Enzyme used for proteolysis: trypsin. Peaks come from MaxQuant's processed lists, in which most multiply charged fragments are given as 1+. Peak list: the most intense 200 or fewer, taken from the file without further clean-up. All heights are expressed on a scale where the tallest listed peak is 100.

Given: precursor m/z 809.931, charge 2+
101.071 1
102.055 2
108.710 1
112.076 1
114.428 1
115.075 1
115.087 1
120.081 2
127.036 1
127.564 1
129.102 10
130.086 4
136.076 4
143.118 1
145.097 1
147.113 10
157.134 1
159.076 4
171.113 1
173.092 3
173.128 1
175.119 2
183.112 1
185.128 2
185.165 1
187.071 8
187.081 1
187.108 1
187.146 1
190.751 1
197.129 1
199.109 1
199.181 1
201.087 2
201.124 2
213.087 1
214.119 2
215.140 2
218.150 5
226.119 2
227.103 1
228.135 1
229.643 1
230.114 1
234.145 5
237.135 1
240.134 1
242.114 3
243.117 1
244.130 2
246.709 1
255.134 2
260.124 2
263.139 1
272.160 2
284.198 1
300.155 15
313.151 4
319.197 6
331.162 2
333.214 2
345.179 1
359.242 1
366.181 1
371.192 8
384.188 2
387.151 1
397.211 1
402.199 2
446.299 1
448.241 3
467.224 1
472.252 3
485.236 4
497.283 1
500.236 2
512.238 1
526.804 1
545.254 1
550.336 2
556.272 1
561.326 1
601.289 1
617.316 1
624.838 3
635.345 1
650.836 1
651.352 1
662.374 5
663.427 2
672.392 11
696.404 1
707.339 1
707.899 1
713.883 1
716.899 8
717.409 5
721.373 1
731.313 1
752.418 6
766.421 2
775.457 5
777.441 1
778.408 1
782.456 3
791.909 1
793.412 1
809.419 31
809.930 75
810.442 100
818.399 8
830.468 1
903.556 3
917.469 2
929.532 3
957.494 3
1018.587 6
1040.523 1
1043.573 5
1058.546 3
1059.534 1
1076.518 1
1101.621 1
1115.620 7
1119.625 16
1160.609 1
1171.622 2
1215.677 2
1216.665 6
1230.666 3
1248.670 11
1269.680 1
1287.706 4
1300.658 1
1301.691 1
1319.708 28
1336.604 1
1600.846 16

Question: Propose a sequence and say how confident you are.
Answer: DALAETDKITLETAK
Confidence: firm, 99%

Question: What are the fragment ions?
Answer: imm. E (102.055), y1-H2O (129.102), y1-NH3 (130.086), int TA-CO (145.097), y1 (147.113), int AL-CO (157.134), a2 (159.076), int TA (173.092), int AL (185.128), b2 (187.071), int IT-CO (187.146), int IT-H2O (197.129), int AE (201.087), y2-NH3 (201.124), int IT (215.140), y2 (218.150), int DK (244.130), a3 (272.160), b3 (300.155), y3 (319.197), int TDK (345.179), b4 (371.192), y4 (448.241), b5 (500.236), y5 (561.326), b6 (601.289), y11++ (624.838), b12++ (650.836), y12-H2O++ (651.352), y6 (662.374), y13-H2O++ (707.899), y13++ (716.899), y14++ (752.418), y7 (775.457), prec++ (809.930), y8 (903.556), b9 (957.494), y9 (1018.587), b10-H2O (1040.523), b10 (1058.546), y10-H2O (1101.621), y10 (1119.625), b11 (1171.622), y11-H2O (1230.666), y11 (1248.670), b12 (1300.658), y12-H2O (1301.691), y12 (1319.708)

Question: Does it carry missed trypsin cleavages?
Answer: 1 skipped, after K8.

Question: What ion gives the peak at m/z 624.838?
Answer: m/z 624.838 = y11++; the last 11 residues (ETDKITLETAK), charge 2+.